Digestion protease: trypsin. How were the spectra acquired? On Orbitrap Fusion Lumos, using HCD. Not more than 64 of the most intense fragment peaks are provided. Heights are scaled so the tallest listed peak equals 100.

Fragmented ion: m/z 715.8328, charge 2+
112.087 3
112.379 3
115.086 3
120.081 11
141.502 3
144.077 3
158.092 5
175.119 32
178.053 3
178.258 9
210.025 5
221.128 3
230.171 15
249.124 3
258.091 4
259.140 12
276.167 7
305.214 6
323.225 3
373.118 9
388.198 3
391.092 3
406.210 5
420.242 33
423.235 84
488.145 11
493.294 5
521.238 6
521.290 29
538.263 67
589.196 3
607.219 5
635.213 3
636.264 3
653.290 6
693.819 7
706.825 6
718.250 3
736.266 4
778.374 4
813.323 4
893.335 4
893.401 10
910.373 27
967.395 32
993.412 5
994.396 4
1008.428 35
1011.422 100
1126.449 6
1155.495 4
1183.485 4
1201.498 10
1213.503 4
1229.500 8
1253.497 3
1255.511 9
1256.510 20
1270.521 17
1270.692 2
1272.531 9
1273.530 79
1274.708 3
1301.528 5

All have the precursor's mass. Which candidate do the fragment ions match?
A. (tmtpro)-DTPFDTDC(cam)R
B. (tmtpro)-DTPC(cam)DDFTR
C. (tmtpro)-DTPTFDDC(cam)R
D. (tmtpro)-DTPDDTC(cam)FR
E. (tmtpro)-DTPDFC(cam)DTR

Selected: B, (tmtpro)-DTPC(cam)DDFTR.

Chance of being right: 99%
What each peak is: imm(R-NH3) (112.087), imm(F) (120.081), y1-NH3+ (158.092), y1+ (175.119), FT-CO internal (221.128), FT internal (249.124), PC(cam) internal (258.091), y2-NH3+ (259.140), y2+ (276.167), intact tag (305.214), PC(cam)D internal (373.118), C(cam)DD internal (391.092), y3-NH3+ (406.210), b1+ (420.242), y3+ (423.235), PC(cam)DD internal (488.145), a2+ (493.294), y4-NH3+ (521.238), b2+ (521.290), y4+ (538.263), PC(cam)DDF internal (635.213), y5-NH3+ (636.264), y5+ (653.290), p-H2O++ (706.825), PC(cam)DDFT internal (736.266), b4+ (778.374), y6+ (813.323), b5+ (893.401), y7+ (910.373), y8-H2O+ (993.412), y8-NH3+ (994.396), b6+ (1008.428), y8+ (1011.422), b7+ (1155.495)